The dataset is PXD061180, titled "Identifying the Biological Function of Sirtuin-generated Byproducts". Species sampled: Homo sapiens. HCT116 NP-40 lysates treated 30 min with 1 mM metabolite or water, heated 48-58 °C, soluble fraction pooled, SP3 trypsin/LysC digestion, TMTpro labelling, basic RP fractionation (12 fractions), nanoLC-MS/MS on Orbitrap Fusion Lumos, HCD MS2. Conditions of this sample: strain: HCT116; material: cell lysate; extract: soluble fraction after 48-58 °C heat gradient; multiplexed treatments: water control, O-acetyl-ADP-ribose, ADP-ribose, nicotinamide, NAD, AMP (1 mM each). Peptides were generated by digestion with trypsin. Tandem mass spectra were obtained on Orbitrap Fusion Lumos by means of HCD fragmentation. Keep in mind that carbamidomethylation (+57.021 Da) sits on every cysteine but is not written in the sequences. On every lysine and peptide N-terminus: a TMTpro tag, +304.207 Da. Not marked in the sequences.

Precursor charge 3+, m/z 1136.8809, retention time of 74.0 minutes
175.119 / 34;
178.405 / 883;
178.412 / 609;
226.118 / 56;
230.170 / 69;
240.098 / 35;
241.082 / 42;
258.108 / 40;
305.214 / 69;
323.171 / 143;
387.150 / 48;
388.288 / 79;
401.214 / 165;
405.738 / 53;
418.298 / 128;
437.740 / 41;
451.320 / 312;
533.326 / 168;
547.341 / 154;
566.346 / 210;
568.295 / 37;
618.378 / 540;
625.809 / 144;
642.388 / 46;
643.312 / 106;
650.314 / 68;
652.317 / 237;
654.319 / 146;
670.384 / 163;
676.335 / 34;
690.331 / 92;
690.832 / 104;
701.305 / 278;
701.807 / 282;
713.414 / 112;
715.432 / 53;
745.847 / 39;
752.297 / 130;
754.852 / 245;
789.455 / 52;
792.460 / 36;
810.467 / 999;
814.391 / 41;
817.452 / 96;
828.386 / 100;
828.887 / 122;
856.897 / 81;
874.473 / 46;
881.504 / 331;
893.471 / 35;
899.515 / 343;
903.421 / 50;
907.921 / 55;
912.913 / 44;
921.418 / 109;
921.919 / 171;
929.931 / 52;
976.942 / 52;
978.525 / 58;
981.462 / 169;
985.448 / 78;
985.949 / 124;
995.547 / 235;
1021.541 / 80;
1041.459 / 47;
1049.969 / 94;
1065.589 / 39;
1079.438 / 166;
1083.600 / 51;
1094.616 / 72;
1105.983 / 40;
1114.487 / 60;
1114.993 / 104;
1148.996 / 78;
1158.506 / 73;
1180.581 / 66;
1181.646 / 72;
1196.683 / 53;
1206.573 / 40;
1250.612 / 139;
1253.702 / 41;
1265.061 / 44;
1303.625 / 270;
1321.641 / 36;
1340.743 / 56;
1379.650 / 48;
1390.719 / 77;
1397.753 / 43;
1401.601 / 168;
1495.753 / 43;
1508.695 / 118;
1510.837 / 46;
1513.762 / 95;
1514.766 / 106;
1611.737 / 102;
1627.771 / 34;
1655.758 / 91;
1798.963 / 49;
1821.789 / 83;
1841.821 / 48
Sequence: IDHFGFNDEEFGEQEESVNAPFDK, 99%
Mods: only the fixed ones | Chemical formula: C140[13C]14H220N32[15N]4O51 | Monoisotopic mass: 3407.6079 Da | Intensity explained: 47% | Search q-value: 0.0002 | Taxon: Homo sapiens | Neutral mass: 3407.621 Da
Peak annotations: 240.098 is int EQ-H2O; 258.108 is int EQ; 305.214 is whole tag; 387.150 is int EQE; 405.738 is y4(2+); 418.298 is b1; 437.740 is b5(2+); 451.320 is y1; 533.326 is b2; 566.346 is y2; 568.295 is b7(2+); 625.809 is b8(2+); 642.388 is a3; 670.384 is b3; 690.331 is b9(2+); 690.832 is b9(2+)+i; 713.414 is y3; 745.847 is b10-H2O(2+); 754.852 is b10(2+); 789.455 is a4; 792.460 is y4-H2O; 810.467 is y4; 817.452 is b4; 828.386 is b11(2+); 828.887 is b11(2+)+i; 856.897 is b12(2+); 874.473 is b5; 881.504 is y5; 912.913 is b13-NH3(2+); 921.418 is b13(2+); 921.919 is b13(2+)+i; 976.942 is b14-NH3(2+); 978.525 is y6-NH3; 985.448 is b14(2+); 985.949 is b14(2+)+i; 995.547 is y6; 1021.541 is b6; 1041.459 is b15-NH3(2+); 1049.969 is b15(2+); 1094.616 is y7; 1105.983 is b16-NH3(2+); 1114.487 is b16(2+); 1114.993 is b16(2+)+i; 1148.996 is b17-H2O(2+); 1181.646 is y8; 1250.612 is b8; 1379.650 is b9; 1508.695 is b10; 1627.771 is a11; 1655.758 is b11; 1841.821 is b13